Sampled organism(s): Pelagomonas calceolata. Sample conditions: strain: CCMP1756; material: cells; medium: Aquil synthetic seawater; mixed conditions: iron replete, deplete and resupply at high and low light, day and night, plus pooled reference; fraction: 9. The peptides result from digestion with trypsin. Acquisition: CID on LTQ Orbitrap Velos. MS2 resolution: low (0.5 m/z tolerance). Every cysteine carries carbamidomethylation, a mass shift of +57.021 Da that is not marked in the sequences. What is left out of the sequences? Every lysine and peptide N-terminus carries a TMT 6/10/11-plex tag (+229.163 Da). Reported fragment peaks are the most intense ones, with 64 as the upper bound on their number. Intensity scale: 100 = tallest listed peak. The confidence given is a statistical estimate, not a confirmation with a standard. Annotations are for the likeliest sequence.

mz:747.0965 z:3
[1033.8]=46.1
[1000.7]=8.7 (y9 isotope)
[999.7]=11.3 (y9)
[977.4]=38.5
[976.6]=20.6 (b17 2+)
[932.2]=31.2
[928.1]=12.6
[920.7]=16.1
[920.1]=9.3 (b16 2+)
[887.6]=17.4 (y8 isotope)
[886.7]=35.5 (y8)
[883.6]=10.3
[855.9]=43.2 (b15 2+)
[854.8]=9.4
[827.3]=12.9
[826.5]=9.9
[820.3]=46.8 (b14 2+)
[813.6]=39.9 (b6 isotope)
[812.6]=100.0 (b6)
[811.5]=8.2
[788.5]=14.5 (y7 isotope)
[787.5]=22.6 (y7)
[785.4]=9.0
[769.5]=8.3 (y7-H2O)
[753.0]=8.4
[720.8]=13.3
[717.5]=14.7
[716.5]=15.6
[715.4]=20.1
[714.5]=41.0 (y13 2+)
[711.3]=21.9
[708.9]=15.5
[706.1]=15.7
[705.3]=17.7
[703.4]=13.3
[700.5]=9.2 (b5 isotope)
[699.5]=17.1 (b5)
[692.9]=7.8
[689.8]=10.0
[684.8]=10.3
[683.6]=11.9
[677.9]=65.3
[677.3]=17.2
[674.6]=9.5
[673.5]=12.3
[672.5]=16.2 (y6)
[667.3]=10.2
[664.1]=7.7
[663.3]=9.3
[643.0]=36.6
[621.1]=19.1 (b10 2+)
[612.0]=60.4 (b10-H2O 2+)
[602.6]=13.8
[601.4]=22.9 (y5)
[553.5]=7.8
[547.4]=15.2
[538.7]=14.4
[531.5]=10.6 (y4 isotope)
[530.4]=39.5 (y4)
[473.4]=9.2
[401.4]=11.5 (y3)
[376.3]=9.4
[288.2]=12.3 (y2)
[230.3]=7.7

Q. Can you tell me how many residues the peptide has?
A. 19 residues in total.

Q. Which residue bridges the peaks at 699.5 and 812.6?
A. Gap 113.1: leucine or isoleucine (L/I), residue mass 113.1.

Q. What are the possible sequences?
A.
* LAAVDIPTTEIVDAAELLR (99%)

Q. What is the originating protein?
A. CRM domain-containing protein (PCAL00307_LOCUS22066, A0A7S4A840), residues 36 to 54.